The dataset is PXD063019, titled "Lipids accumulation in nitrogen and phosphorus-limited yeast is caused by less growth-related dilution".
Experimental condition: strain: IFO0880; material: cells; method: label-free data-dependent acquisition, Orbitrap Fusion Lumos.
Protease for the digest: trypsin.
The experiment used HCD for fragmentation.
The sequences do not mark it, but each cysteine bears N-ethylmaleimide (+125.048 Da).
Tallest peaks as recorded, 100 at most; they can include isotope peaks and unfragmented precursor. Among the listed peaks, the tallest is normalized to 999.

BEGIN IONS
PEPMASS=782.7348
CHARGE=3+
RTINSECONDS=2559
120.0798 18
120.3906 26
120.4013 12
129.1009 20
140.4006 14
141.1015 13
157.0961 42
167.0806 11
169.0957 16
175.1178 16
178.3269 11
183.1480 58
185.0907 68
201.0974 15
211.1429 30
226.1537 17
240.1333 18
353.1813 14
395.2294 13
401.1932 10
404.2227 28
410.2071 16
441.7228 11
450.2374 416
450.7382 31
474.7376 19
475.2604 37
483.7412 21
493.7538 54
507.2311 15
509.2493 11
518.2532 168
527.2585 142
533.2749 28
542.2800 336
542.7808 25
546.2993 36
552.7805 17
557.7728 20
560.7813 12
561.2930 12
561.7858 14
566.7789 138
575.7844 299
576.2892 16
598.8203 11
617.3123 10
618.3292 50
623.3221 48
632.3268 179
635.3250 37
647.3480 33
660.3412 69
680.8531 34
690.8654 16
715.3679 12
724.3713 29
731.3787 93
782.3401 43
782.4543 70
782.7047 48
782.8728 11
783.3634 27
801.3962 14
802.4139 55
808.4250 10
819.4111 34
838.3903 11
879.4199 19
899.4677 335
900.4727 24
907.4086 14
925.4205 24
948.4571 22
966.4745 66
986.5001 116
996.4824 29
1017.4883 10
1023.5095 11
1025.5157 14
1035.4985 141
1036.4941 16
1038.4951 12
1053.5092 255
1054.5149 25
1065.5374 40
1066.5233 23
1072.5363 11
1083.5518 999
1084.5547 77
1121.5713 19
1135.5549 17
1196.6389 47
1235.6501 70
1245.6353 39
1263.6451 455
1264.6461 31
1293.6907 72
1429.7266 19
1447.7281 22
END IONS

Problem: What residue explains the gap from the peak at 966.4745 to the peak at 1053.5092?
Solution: The match is serine (S): gap 87.0347, residue mass 87.0320.

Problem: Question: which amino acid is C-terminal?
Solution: Arginine [R].

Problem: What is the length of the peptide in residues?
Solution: The peptide has 24 residues.

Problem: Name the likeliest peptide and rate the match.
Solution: KPGHAGSPSFSPLPSPAANAATQR, 99%

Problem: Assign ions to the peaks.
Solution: 175.1178: y1 | 404.2227: y3 | 475.2604: y4 | 546.2993: y5 | 660.3412: y6 | 731.3787: y7 | 802.4139: y8 | 899.4677: y9 | 450.2374: y9++ | 986.5001: y10 | 493.7538: y10++ | 1083.5518: y11 | 542.2800: y11++ | 1196.6389: y12 | 598.8203: y12++ | 1293.6907: y13 | 647.3480: y13++ | 690.8654: y14++ | 226.1537: b2 | 635.3250: b7 | 819.4111: b9 | 410.2071: b9++ | 966.4745: b10 | 483.7412: b10++ | 1053.5092: b11 | 527.2585: b11++ | 575.7844: b12++ | 1263.6451: b13 | 632.3268: b13++ | 680.8531: b14++ | 1447.7281: b15 | 724.3713: b15++ | 441.7228: y9-NH3++ | 1065.5374: y11-H2O | 1066.5233: y11-NH3 | 533.2749: y11-H2O++ | 1023.5095: y21-H2O++ | 617.3123: b7-H2O | 801.3962: b9-H2O | 474.7376: b10-H2O++ | 1035.4985: b11-H2O | 518.2532: b11-H2O++ | 566.7789: b12-H2O++ | 1245.6353: b13-H2O | 623.3221: b13-H2O++ | 1429.7266: b15-H2O | 715.3679: b15-H2O++ | 1025.5157: a11 | 1235.6501: a13 | 141.1015: internal-PA-CO | 157.0961: internal-SP-CO | 167.0806: internal-SP-H2O | 169.0957: internal-PA | 183.1480: internal-PL-CO | 185.0907: internal-SP | 211.1429: internal-PL | 240.1333: internal-PAA | 353.1813: internal-PSPA | 395.2294: internal-SPLP | 507.2311: internal-PGHAGS | 120.0798: F immonium | 450.7382: y9++ iso1 | 542.7808: y11++ iso1 | 576.2892: b12++ iso1 | 900.4727: y9 iso1 | 1036.4941: b11-H2O iso1 | 1054.5149: b11 iso1 | 1084.5547: y11 iso1 | 1264.6461: b13 iso1

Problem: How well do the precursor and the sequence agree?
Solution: The m/z calculates to 782.7365, so the error is -2.2 ppm.

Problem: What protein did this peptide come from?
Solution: PHD-type domain-containing protein (FGENESH: predicted gene_7.287, A0A0K3CLF5, Rhodotorula toruloides), residues 614 to 637.

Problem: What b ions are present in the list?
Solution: b2, b7, b9, b10, b11, b12, b13, b14 and b15.